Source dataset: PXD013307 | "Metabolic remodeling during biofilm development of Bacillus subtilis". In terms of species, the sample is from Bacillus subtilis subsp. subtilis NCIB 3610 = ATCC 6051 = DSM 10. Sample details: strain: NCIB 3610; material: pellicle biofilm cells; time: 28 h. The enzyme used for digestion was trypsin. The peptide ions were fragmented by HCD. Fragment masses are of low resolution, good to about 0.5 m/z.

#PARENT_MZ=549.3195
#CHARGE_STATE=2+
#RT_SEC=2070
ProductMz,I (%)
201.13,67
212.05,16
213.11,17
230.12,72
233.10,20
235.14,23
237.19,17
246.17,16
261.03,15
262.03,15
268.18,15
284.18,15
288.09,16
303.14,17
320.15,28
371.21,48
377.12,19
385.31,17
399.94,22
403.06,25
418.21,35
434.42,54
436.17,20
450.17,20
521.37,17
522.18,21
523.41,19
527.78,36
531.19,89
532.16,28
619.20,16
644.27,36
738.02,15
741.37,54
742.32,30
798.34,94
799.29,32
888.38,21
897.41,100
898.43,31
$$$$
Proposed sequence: TVVGPLINER (99%)
Error: +0.4 ppm; Intensity explained: 52%; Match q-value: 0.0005; Taxon: Bacillus subtilis
Identified fragments: 418.21 -> y3 | 531.19 -> y4 | 644.27 -> y5 | 741.37 -> y6 | 371.21 -> y6²⁺ | 798.34 -> y7 | 897.41 -> y8 | 201.13 -> b2 | 436.17 -> b5-H2O | 532.16 -> y4+i | 742.32 -> y6+i | 799.29 -> y7+i | 898.43 -> y8+i